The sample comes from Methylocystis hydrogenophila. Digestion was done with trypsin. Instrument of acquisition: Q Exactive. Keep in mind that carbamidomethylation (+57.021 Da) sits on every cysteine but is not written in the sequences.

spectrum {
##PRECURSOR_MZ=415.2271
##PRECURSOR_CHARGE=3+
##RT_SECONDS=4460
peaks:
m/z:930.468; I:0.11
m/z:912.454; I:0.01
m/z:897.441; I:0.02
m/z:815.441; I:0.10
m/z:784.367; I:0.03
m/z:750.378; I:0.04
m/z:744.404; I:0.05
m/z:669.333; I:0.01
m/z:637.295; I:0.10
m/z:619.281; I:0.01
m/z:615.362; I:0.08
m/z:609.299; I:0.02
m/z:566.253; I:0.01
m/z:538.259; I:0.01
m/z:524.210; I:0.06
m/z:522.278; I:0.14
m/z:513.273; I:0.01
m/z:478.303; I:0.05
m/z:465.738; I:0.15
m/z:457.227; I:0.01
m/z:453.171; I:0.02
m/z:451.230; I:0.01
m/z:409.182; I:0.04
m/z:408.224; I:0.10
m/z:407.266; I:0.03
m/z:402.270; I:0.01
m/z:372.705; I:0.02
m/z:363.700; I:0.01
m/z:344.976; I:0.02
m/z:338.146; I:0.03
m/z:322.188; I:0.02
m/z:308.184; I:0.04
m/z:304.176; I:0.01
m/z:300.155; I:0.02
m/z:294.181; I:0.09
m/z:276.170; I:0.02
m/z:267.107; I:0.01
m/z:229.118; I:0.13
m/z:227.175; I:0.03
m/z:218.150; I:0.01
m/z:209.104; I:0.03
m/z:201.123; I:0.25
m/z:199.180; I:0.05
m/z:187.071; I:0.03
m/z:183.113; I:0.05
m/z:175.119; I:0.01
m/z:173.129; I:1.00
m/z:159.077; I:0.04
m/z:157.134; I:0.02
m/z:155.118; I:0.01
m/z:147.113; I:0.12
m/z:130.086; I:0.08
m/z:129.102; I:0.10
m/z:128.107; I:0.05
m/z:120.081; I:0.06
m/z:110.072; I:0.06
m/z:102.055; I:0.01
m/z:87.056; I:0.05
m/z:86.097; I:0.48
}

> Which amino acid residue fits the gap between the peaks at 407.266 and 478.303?
The gap is 71.037, which matches alanine (A), residue mass 71.037.

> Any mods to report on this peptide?
No modifications to list.

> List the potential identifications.
  SLLDAEHAIFK (confident)

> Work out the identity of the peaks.
y1 at 147.113, y2 at 294.181, y3 at 407.266, y4 at 478.303, y5 at 615.362, y5^2 at 308.184, y6 at 744.404, y6^2 at 372.705, y7 at 815.441, y7^2 at 408.224, y8 at 930.468, y8^2 at 465.738, y9^2 at 522.278, b2 at 201.123, y1-H2O at 129.102, y1-NH3 at 130.086, y2-H2O at 276.170, y6-H2O^2 at 363.700, y8-H2O at 912.454, y8-NH3^2 at 457.227, y9-H2O^2 at 513.273, b2-H2O at 183.113, a2 at 173.129, DA-CO internal at 159.077, DA internal at 187.071, LL-CO internal at 199.180, HA internal at 209.104, LL internal at 227.175, LD internal at 229.118, EH internal at 267.107, LDA internal at 300.155, HAI internal at 322.188, AEH internal at 338.146, AEHA internal at 409.182, EHAI internal at 451.230, DAEH internal at 453.171, imm(L/I) at 86.097, imm(E) at 102.055, imm(H) at 110.072, imm(F) at 120.081

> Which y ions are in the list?
y1, y2, y3, y4, y5, y6, y7, y8 and y9.

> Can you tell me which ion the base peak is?
Peak at m/z 173.129, assigned a2: the first 2 residues (SL), charge 1+, minus CO.

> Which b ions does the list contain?
b2.